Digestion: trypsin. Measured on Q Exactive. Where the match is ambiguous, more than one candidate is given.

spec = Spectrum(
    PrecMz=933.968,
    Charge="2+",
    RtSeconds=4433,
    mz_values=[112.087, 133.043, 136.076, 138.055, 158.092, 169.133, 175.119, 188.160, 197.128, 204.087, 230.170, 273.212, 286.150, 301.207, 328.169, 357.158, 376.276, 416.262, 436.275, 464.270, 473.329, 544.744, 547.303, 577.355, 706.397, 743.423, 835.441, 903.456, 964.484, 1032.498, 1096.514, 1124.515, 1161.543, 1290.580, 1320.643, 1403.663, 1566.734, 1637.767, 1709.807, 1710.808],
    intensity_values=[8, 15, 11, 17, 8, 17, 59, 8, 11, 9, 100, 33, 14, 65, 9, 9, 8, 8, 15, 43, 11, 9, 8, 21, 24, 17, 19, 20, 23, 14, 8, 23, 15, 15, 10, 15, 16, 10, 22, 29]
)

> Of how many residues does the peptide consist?
Peptide length = 13 residues.

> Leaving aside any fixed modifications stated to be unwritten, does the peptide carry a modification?
Yes, the peptide is modified: a TMT 6/10/11-plex tag on the N-terminus and carbamidomethylation on C7.

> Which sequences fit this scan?
  [+229.1629]-AYLEEEC[+57.0215]PVMLQR	firm, 99%

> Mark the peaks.
112.087 (Imm-R-NH3), 133.043 (Imm-C(cam)), 136.076 (Imm-Y), 158.092 (y1-NH3), 169.133 (internal PV-CO), 175.119 (y1), 197.128 (internal PV), 230.170 (whole tag), 273.212 (a1), 286.150 (y2-NH3), 301.207 (b1), 328.169 (internal PVM), 357.158 (internal C[+57.0215]PV), 416.262 (y3), 436.275 (a2), 464.270 (b2), 547.303 (y4), 577.355 (b3), 706.397 (b4), 743.423 (y6), 835.441 (b5), 903.456 (y7), 964.484 (b6), 1032.498 (y8), 1096.514 (a7), 1124.515 (b7), 1161.543 (y9), 1290.580 (y10), 1320.643 (b9), 1403.663 (y11), 1566.734 (y12)

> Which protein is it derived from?
Alpha-2-glycoprotein 1, zinc-binding (AZGP1, A0A8C0Z0R3), residues 180 to 192 (other genes whose proteins hold it: 1).

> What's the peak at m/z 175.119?
The ion y1 gives the peak at m/z 175.119; it corresponds to the last residue (R), charge 1+.